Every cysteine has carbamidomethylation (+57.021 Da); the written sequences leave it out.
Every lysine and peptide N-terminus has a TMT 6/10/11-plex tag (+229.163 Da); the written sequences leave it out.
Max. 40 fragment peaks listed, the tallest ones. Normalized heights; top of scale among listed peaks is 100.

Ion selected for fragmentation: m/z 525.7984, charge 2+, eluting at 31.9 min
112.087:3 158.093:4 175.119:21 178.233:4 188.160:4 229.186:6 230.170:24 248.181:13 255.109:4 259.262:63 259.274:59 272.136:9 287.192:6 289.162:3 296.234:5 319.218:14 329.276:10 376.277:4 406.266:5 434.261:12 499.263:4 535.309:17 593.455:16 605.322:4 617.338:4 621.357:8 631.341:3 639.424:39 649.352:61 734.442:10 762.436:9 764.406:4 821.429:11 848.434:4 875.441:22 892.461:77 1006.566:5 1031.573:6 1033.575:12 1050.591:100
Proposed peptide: GFTNINR - very high
Modified residues: only the fixed ones
Error: +0.2 ppm
Cleavages seen: 6 of 6
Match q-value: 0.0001
Source protein: Large ribosomal subunit protein uL15 (rplO, P19946)
Species: Bacillus subtilis
Measured neutral mass: 1049.582 Da
Order taken from the database: none
Peaks accounted for:
112.087 3 imm(R-NH3)
158.093 4 y1-NH3+
175.119 21 y1+
178.233 4 unknown
188.160 4 unknown
229.186 6 unknown
230.170 24 whole tag
248.181 13 unknown
255.109 4 unknown
259.262 63 unknown
259.274 59 unknown
272.136 9 y2-NH3+
287.192 6 b1+
289.162 3 y2+
296.234 5 unknown
319.218 14 unknown
329.276 10 unknown
376.277 4 unknown
406.266 5 a2+
434.261 12 b2+
499.263 4 y4-NH3+
535.309 17 b3+
593.455 16 unknown
605.322 4 unknown
617.338 4 y5+
621.357 8 a4+
631.341 3 b4-H2O+
639.424 39 unknown
649.352 61 b4+
734.442 10 a5+
762.436 9 b5+
764.406 4 y6+
821.429 11 unknown
848.434 4 unknown
875.441 22 unknown
892.461 77 unknown
1006.566 5 unknown
1031.573 6 unknown
1033.575 12 unknown
1050.591 100 prec+

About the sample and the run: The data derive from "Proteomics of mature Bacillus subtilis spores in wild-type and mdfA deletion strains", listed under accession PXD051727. Organism(s): Bacillus subtilis PY79. Proteins were subjected to digestion with trypsin. The mass spectrometer was Orbitrap Fusion.